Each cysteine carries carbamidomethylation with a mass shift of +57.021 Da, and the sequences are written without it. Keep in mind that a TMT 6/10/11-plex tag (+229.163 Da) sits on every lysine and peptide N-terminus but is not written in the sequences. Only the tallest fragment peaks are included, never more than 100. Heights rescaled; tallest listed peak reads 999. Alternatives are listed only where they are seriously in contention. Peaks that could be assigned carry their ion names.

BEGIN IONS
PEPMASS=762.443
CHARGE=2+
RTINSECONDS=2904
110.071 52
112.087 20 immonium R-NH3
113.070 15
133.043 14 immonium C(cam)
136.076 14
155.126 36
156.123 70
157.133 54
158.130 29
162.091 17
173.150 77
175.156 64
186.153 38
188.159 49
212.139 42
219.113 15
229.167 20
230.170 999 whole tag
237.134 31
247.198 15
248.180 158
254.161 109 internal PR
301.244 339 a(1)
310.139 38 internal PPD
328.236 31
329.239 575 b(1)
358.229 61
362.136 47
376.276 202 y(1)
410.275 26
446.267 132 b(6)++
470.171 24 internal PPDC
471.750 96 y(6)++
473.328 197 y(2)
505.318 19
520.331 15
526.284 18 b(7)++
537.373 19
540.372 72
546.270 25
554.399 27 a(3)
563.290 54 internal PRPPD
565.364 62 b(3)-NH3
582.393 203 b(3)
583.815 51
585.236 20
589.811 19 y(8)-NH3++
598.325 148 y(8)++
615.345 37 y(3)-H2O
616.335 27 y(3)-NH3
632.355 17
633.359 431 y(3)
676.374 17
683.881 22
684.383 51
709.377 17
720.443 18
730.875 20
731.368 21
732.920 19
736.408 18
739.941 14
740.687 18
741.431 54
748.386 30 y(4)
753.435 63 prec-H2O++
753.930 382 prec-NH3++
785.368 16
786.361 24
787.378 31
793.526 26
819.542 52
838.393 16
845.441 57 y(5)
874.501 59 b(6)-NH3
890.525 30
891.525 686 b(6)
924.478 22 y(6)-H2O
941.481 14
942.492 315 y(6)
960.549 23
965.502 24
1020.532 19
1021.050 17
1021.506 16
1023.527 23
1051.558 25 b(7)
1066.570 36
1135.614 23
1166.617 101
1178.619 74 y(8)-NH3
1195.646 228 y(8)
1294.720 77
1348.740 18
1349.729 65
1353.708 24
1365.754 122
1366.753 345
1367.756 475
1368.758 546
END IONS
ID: VPRPPDCPK
Probability correct: 99%
Chemical formula: C62[13C]8H116N16[15N]2O17S
Explained intensity: 61%
Bond coverage: 7 of 8
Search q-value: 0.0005
Observed mass: 1522.871 Da

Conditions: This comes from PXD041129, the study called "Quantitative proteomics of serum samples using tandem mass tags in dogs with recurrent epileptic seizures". Derived from Canis lupus. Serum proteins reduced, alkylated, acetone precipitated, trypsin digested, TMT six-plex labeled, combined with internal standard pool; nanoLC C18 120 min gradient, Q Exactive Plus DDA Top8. The sample: material: serum. Proteolysis: trypsin.